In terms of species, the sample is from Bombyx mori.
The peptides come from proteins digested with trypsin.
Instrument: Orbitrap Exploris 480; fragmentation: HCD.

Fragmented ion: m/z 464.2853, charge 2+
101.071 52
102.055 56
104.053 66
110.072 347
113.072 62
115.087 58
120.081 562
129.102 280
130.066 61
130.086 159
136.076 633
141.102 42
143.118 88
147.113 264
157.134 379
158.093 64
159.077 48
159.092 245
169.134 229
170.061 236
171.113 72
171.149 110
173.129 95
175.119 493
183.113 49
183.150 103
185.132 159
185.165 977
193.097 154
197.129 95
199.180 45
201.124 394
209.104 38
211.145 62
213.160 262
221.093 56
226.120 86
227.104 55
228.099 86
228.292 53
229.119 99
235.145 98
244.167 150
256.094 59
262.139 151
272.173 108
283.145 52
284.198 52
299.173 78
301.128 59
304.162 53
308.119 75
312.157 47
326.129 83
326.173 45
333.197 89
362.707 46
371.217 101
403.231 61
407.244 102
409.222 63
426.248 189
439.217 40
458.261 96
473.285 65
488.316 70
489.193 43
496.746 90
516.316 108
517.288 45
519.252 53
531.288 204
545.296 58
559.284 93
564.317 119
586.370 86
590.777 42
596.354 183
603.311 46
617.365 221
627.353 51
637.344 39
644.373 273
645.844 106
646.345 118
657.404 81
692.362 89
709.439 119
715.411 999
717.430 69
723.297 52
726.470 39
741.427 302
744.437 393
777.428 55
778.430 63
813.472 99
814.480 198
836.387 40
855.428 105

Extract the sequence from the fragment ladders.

The precursor at m/z 464.2853 with charge 2+ has a neutral mass of 926.556 Da.

y series, C-terminal end first, starting from the mass of water plus a proton (19.018):
y1 175.119: +156.101 = R
y2 304.162: +129.043 = E
y4 531.288: +227.126 = a gap consistent with A + R, or L/I + N, or Q + V
y5 644.373: +113.085 = L/I
y6 715.411: +71.038 = A
y7 814.480: +99.069 = V
Taking the last y ion from MH+ leaves 113.08 = L/I

Reading the b ions from the N-terminus, with a proton (1.007) as the start:
b2 213.160: +212.153 = a gap consistent with L/I + V
b3 284.198: +71.038 = A

Sequence with mass gaps: LVAL[227.126]ER. L stands for leucine or isoleucine, which have the same mass.

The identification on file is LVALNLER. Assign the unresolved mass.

227.126: NL, 227.127 by calculation
Its calculated mass is 926.555 Da, and the precursor gives 926.556.

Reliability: near certain, 99%
Fragment annotation: y6 at 715.411; a2 at 185.165; y1 at 175.119; y5 at 644.373; b2 at 213.160; y4 at 531.288; y7 at 814.480; ALN internal at 299.173; y1-NH3 at 158.093; imm E at 102.055; y2 at 304.162; b3 at 284.198; y5-NH3 at 627.353